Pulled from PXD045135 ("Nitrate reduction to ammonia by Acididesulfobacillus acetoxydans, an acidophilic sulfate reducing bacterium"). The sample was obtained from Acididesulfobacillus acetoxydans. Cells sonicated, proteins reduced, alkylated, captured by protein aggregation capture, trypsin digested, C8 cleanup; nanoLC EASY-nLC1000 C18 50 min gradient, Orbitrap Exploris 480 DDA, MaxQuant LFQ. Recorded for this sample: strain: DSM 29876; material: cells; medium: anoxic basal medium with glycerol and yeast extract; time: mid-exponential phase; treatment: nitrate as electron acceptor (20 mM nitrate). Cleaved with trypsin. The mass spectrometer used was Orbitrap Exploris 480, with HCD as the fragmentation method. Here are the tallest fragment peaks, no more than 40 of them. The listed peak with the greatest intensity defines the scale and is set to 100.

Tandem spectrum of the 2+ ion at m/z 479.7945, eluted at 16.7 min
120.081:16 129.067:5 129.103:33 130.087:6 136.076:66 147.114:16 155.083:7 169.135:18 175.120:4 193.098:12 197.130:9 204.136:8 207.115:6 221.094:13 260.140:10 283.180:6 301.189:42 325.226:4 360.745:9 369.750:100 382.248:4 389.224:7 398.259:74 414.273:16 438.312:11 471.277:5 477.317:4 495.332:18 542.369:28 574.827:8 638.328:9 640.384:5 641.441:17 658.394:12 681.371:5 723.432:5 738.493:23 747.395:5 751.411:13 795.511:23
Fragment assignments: 129.103 (y1-H2O), 130.087 (y1-NH3), 136.076 (Y immonium), 147.114 (y1), 155.083 (int(GP)), 169.135 (int(PV-CO)), 193.098 (a2), 197.130 (int(PV)), 204.136 (y2), 221.094 (b2), 283.180 (y3-H2O), 301.189 (y3), 325.226 (int(PVK)), 369.750 (y7++), 382.248 (int(GPVK)), 398.259 (y8++), 414.273 (y4), 438.312 (int(PVKL)), 471.277 (precursor-NH3++), 542.369 (y5), 640.384 (b6-H2O), 641.441 (y6), 658.394 (b6), 738.493 (y7), 795.511 (y8)
Proposed sequence: YGPVKLPGK
Confidence in the match: very strong, 99%
Molecular formula: C46H75N11O11
Calculated mass: 957.5648 Da
Precursor error: +10.1 ppm
Intensity explained: 82%
Bonds covered: 8 of 8
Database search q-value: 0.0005
Source protein: Sulphite reductase, subunit A (DEACI_4025, A0A8S0WIA2)
Residues: 24-32
Protein's organism: Acididesulfobacillus acetoxydans
Precursor neutral mass: 957.574 Da
Specificity: one end was not made by the enzyme